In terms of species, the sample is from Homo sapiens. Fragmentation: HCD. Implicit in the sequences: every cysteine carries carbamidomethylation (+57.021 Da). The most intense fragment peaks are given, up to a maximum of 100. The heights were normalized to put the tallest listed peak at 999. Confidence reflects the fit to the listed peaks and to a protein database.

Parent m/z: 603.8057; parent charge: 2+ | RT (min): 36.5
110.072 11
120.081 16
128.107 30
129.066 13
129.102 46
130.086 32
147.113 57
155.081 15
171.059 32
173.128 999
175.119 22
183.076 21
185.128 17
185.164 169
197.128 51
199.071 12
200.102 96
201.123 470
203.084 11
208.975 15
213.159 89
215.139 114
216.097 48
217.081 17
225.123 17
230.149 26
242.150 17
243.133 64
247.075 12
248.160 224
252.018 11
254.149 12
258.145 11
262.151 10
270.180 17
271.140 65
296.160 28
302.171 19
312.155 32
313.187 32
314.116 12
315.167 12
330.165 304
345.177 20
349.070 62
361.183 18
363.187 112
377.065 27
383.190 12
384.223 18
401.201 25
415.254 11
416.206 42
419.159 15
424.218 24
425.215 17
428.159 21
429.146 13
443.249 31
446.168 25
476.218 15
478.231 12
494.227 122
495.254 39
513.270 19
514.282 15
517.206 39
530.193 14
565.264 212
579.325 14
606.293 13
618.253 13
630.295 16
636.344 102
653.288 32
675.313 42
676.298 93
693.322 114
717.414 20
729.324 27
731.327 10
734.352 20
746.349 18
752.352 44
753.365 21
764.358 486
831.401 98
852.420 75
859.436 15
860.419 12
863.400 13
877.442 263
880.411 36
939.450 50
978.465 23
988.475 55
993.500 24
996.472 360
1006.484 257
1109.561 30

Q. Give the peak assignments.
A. 129.102 is y1-H2O, 130.086 is y1-NH3, 147.113 is y1, 173.128 is a2, 185.128 is int. IA, 199.071 is int. DT-H2O, 200.102 is int. AQ, 201.123 is b2, 203.084 is int. AM, 215.139 is int. LE-CO, 217.081 is int. DT, 225.123 is int. LE-H2O, 230.149 is y2-H2O, 243.133 is int. LE, 247.075 is int. MD, 248.160 is y2, 271.140 is int. AQA, 302.171 is a3, 312.155 is b3-H2O, 313.187 is int. IAQ, 330.165 is b3, 345.177 is y3-H2O, 363.187 is y3, 384.223 is int. IAQA, 415.254 is a4, 419.159 is int. AMDT, 443.249 is b4, 446.168 is int. QAMD, 476.218 is y4-H2O, 494.227 is y4, 514.282 is b5, 565.264 is y5, 675.313 is y6-H2O, 676.298 is y6-NH3, 693.322 is y6, 746.349 is y7-H2O, 764.358 is y7, 859.436 is y8-H2O, 860.419 is y8-NH3, 877.442 is y8, 988.475 is y9-H2O, 1006.484 is y9

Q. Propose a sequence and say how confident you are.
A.
1. SLEIAQAMDTK [0.99]